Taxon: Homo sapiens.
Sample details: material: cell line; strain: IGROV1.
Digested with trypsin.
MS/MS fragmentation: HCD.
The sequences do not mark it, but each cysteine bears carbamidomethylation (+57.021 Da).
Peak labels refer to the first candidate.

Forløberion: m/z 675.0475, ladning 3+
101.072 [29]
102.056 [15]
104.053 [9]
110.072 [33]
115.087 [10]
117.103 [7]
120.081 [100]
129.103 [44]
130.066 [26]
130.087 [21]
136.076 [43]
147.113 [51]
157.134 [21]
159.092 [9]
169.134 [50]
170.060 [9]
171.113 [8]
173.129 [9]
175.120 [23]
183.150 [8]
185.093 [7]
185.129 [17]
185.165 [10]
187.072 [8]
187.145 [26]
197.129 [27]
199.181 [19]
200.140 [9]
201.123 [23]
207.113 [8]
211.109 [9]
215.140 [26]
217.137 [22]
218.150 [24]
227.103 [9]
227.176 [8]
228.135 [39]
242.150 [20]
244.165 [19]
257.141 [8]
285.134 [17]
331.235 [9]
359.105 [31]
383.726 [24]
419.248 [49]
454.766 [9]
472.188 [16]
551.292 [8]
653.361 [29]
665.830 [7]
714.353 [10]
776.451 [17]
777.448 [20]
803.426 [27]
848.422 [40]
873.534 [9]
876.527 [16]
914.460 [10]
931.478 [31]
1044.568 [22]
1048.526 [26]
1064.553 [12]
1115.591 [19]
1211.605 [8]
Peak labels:
- y1, 147.11
- y1-H2O, 129.10
- b2, 228.14
- y8, 931.48
- b7, 653.36
- immonium Q, 101.07
- y7, 803.43
- y2, 218.15
- y2-NH3, 201.12
- y9, 1044.57
- y1-NH3, 130.09
- y10, 1115.59
- immonium E, 102.06
- y8-NH3, 914.46
- a2, 200.14
- b2-NH3, 211.11
- y3, 331.24
Proposed sequence: VQASPGLLAAALQQSQELAK, highly likely, 90%
PTMs: none
Formula: C88H151N25O29
Calculated mass: 2022.1110 Da
Mass error: +4.8 ppm
Intensity explained: 31%
Backbone bonds with an ion: 9 of 19
Source protein: Tetratricopeptide repeat protein 31 (TTC31, Q49AM3)
Residues whose order the peaks leave open: V1-Q2, A3-L7, L8-A10, Q14-E17